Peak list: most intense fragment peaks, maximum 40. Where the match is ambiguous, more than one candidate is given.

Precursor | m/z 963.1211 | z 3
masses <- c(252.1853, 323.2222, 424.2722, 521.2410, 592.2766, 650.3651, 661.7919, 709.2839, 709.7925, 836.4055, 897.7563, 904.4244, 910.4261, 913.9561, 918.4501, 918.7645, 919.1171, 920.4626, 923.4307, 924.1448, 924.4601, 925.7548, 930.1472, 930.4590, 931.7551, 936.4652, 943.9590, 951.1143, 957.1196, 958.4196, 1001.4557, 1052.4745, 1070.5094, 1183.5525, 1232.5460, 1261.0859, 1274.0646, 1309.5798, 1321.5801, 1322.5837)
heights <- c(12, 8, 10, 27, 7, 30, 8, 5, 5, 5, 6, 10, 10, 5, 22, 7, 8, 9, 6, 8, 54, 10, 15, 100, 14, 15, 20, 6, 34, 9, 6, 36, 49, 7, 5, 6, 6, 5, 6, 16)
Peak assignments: 252.1853 (y2 +TK[Label:2H(4)]), 323.2222 (y3 +A), 424.2722 (y4 +T), 650.3651 (y6 +PE), 1001.4557 (y9 +PSS[Phospho]), 918.4501 (y17²⁺), 521.2410 (b5), 592.2766 (b6 +A), 836.4055 (b8 +PF), 923.4307 (b9 +S), 1052.4745 (b10 +E), 943.9590 (b18²⁺), 1232.5460 (b23²⁺), 1261.0859 (y24-H2O²⁺), 1070.5094 (b21-H3PO4²⁺), 1183.5525 (b23-H3PO4²⁺), 1274.0646 (b24-H2O²⁺), 1309.5798 (b25-H2O²⁺), 930.4590 (p-H3PO4³⁺), 957.1196 (p-H2O³⁺)
Best hit: R[Label:13C(6)]GEGDAPFSEPGTTSTQR[Label:13C(6)]PSS[Phospho]PETATK[Label:2H(4)] [high]; R[Label:13C(6)]GEGDAPFSEPGTTSTQR[Label:13C(6)]PS[Phospho]SPETATK[Label:2H(4)] [very low]
The peaks do not settle the modification site.
PTMs: a heavy SILAC label on R1, a heavy SILAC label on R18, phosphorylation on S21 and a SILAC label on K27
Elemental formula: C103[13C]12H180[2H]4N35O49P
Error: +1.4 ppm
Explained intensity: 64%
Bond coverage: 10 of 26
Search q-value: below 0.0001
Observed mass: 2886.341 Da

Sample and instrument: The sample was obtained from Homo sapiens. Conditions of this sample: strain: Jurkat (CD22BBz CAR clone) co-incubated with NALM6; material: cells; time: 15 min co-incubation; extract: phosphopeptides (TiO2 and Fe-NTA enrichment); fraction: high pH fraction 5. Peptides were produced with trypsin as the protease. MS instrument: Q Exactive HF-X | fragmentation: HCD.